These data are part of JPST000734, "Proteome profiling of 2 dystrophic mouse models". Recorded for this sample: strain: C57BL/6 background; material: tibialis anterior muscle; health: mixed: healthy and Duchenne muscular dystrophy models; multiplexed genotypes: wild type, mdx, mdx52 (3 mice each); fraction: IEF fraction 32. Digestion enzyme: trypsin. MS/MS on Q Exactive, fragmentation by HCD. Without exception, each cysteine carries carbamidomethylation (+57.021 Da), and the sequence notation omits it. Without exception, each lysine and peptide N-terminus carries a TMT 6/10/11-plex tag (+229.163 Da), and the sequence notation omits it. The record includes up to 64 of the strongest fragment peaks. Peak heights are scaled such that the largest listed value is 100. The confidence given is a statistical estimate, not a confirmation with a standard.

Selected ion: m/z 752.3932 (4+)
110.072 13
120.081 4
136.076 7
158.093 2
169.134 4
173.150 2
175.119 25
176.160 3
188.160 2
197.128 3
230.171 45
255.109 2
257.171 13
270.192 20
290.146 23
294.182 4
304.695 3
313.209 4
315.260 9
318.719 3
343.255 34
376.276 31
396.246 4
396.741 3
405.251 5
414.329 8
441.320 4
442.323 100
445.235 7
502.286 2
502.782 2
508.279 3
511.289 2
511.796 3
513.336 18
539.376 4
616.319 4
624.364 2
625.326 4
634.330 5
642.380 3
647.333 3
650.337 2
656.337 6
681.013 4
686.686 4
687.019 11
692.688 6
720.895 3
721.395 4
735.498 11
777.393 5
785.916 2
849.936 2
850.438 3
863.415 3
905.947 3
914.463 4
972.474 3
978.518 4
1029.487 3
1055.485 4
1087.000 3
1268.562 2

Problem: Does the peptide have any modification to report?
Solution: No, none.

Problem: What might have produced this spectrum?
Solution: LVPPVVDDDEEEERQIGNTEHK - 99%

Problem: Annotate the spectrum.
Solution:
imm(H) 110.072
int(VP-CO) 169.134
int(VP) 197.128
tag ion 230.171
y2++ 257.171
int(VPP) 294.182
a1 315.260
b1 343.255
y1 376.276
a2 414.329
b2 442.323
int(PPVVD) 508.279
y2 513.336
b3 539.376
y3-H2O 624.364
y3 642.380
y10++ 720.895
y10++ isotope 721.395
b5 735.498
y12++ 849.936
y12++ isotope 850.438
y13-NH3++ 905.947
y13++ 914.463
y15++ 1029.487
y16++ 1087.000

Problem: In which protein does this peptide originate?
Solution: Sister chromatid cohesion protein PDS5 homolog B (Pds5b, Q4VA53), residues 1317 to 1338.

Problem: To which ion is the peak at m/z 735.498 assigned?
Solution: Ion: b5. m/z: 735.498. Corresponds to the first 5 residues (LVPPV), charge 1+.

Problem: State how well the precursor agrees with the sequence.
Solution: The m/z should be 752.3910 in theory, so the error is +3.0 ppm.